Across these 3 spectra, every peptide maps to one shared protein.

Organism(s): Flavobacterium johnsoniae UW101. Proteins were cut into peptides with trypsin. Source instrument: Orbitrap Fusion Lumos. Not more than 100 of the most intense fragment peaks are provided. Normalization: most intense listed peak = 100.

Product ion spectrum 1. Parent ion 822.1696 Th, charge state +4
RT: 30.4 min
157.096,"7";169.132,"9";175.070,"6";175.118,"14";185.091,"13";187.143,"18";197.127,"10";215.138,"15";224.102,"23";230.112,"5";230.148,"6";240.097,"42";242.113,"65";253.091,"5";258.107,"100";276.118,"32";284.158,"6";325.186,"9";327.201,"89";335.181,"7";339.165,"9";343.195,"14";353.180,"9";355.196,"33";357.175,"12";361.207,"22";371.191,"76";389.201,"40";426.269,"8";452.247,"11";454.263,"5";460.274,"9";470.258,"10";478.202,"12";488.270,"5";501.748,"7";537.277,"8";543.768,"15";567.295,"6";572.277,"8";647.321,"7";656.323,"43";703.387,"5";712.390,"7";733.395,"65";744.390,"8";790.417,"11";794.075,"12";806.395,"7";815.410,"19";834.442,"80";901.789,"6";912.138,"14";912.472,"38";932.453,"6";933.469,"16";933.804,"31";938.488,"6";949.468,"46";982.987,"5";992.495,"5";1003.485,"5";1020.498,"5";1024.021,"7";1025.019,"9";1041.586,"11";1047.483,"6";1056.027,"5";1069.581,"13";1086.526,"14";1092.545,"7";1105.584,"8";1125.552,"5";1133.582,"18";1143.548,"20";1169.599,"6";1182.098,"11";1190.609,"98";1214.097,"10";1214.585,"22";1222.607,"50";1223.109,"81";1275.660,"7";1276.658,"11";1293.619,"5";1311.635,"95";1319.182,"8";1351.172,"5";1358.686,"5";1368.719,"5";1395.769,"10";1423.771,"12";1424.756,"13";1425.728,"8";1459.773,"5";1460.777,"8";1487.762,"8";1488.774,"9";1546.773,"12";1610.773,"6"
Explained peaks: y1 175.118, y5 537.277, y7 733.395, y8 834.442, y9 949.468, y10 1086.526, y10(2+) 543.768, y11 1143.548, y11(2+) 572.277, y12 1214.585, y13 1311.635, y13(2+) 656.323, y20(2+) 1056.027, y23(2+) 1222.607, y23(3+) 815.410, y26(2+) 1351.172, y27(3+) 933.469, b2 175.070, b3 276.118, b4 389.201, b5 488.270, y13-18 1293.619, y13-18(2+) 647.321, y20-64(2+) 1024.021, y23-64(2+) 1190.609, y23-17(2+) 1214.097, y26-64(2+) 1319.182, b3-18 258.107, b4-18 371.191, b5-18 470.258, a4 361.207, a5 460.274, internal PS-28 157.096, internal VP-28 169.132, internal PS 185.091, internal TI-28 187.143, internal VP 197.127, internal TI 215.138, internal PSG-18 224.102, internal QT 230.112, internal PSG 242.113, internal HD 253.091, internal VPS 284.158, internal QTL-18 325.186, internal QTL 343.195, internal PSGI 355.196, internal PSGIP 452.247, internal PAGHD 478.202, y27(3+) M+1 933.804, y23(2+) M+1 1223.109
Matches:
1) SSTIVPSGIPVHRPM[Oxidation]GQTLPAGHDTPVFGASR, confident

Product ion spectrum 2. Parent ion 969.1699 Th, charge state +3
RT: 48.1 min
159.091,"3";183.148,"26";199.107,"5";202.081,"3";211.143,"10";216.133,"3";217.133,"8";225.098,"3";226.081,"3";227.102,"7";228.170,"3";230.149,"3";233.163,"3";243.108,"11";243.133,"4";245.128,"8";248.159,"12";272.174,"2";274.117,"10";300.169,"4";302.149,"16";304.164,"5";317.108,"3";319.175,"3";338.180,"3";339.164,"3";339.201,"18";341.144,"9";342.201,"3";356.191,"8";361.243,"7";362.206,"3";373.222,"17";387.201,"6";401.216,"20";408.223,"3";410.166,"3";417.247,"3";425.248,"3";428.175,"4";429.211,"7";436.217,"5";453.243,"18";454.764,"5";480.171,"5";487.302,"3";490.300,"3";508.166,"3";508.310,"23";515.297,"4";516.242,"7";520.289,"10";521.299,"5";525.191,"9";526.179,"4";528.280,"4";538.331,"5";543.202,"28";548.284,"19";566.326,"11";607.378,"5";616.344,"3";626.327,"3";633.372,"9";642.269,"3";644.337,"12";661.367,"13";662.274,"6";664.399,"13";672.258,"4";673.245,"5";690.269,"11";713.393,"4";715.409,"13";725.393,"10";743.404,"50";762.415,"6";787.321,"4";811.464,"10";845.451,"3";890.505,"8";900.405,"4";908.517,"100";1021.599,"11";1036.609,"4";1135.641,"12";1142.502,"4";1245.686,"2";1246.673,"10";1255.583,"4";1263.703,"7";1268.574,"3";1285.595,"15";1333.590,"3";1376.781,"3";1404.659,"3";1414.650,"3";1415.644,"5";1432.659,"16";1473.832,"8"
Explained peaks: y2 248.159, y3 361.243, y4 508.310, y5 607.378, y6 664.399, y7 811.464, y8 908.517, y8(2+) 454.764, y9 1021.599, y10 1135.641, y11 1263.703, y12 1376.781, y13 1473.832, b2 216.133, b4 515.297, b5 644.337, b6 743.404, b11 1285.595, b12 1432.659, y2-18 230.149, y4-18 490.300, y8-18 890.505, y11-18 1245.686, y11-17 1246.673, b2-17 199.107, b5-18 626.327, b6-18 725.393, b11-17 1268.574, b12-18 1414.650, b12-17 1415.644, a4 487.302, a5 616.344, a6 715.409, internal PI-28 183.148, internal NS 202.081, internal PI 211.143, internal FP-28 217.133, internal PE 227.102, internal QN 243.108, internal LE 243.133, internal FP 245.128, internal WL-28 272.174, internal SW 274.117, internal WL 300.169, internal PFG 302.149, internal FGV 304.164, internal NSD 317.108, internal PIQ 339.201, internal PEN 341.144, internal LEV 342.201, internal IQN 356.191, internal FLT 362.206, internal SWL 387.201, internal PFGV 401.216, internal GVFL 417.247, internal PENS 428.175, internal WLE 429.211, internal PIQN 453.243, internal SWLE 516.242, internal WLEV 528.280, internal PENSD 543.202, internal PFGVF 548.284, internal PIQNI 566.326, internal PFGVFL 661.367, internal PENSDF 690.269, imm(W) 159.091
Matches:
1) KSWLEVPENSDFPIQNIPFGVFLTK, confident

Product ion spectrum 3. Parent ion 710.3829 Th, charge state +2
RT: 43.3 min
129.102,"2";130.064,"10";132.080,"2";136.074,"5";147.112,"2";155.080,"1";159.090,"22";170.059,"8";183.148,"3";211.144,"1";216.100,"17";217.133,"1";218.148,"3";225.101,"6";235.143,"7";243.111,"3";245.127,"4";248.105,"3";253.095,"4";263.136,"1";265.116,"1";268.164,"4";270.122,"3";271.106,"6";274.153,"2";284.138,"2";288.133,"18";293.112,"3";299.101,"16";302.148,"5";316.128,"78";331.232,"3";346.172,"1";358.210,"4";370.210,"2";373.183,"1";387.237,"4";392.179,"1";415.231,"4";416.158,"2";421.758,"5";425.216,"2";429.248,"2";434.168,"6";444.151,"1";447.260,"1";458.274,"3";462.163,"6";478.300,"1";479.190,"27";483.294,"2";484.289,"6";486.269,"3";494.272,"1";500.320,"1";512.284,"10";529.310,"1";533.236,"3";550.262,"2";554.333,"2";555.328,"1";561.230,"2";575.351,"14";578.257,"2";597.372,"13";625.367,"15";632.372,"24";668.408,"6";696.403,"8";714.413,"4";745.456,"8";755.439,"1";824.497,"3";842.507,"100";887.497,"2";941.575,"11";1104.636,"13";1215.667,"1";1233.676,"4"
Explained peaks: y1 147.112, y2 218.148, y3 331.232, y4 478.300, y5 575.351, y6 632.372, y7 745.456, y8 842.507, y8(2+) 421.758, y9 941.575, y10 1104.636, y11 1233.676, b2 316.128, b3 479.190, b4 578.257, y1-18 129.102, y11-18 1215.667, a2 288.133, a4 550.262, internal GP 155.080, internal PL-28 183.148, internal PL 211.144, internal PF-28 217.133, internal YV-28 235.143, internal PF 245.127, internal YV 263.136, internal EY-28 265.116, internal PLG 268.164, internal EY 293.112, internal GPF 302.148, internal PFL 358.210, internal EYV 392.179, internal LGPF 415.231, internal PFLA 429.248, internal PLGPF 512.284, internal PLGPFL 625.367, imm(Y) 136.074, imm(W) 159.090
Matches:
1) WEYVPLGPFLAK, confident

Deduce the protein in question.
fumarylacetoacetase (Fjoh_3411, A5FED7).

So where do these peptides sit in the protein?
KSWLEVPENSDFPIQNIPFGVFLTK (11-35), SSTIVPSGIPVHRPMGQTLPAGHDTPVFGASR (172-203), WEYVPLGPFLAK (251-262).

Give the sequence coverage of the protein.
16%, that is 69 of 427 residues.